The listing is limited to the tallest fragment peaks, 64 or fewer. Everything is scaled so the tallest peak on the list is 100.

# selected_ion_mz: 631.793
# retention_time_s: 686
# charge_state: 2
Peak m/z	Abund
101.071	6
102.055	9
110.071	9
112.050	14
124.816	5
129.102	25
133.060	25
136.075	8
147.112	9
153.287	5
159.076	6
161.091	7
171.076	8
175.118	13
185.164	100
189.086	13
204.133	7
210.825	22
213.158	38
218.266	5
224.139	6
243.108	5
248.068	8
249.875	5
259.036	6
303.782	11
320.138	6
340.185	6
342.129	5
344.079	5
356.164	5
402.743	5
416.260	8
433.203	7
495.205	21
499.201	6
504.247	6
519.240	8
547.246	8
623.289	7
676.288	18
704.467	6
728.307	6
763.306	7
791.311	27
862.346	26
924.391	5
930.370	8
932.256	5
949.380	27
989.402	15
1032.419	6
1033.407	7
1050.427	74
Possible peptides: {"LVTSADENNDGK": "99%"}
Explained intensity: 59%
Protein: Reticulocalbin-3 (LOC116294961, A0A6P8HQ76)
Position in protein: 269-280
Specificity: one end was not made by the enzyme
Order not fixed by the main ion series: L1-V2, N9-D10
Identified fragments:
- y1, 147.112
- y2, 204.133
- y4, 433.203
- y5, 547.246
- y6, 676.288
- y7, 791.311
- y8, 862.346
- y9, 949.380
- y10, 1050.427
- b2, 213.158
- y1-H2O, 129.102
- y10-H2O, 1032.419
- y10-NH3, 1033.407
- a2, 185.164
- int SA, 159.076
- int TS-CO, 161.091
- int TS-H2O, 171.076
- int TS, 189.086
- imm. E, 102.055

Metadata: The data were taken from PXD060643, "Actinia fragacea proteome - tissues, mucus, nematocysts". Taxonomy: Actinia fragacea. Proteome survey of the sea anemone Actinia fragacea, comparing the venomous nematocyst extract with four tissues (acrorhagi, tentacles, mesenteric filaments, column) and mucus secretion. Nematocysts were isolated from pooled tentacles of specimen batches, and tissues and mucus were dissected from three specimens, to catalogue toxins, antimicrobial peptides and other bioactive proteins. Recorded for this sample: extract: SDT buffer protein extract, trypsin digest. Enzymatic digestion was performed using trypsin. MS2 spectra: HCD, acquired on Q Exactive HF.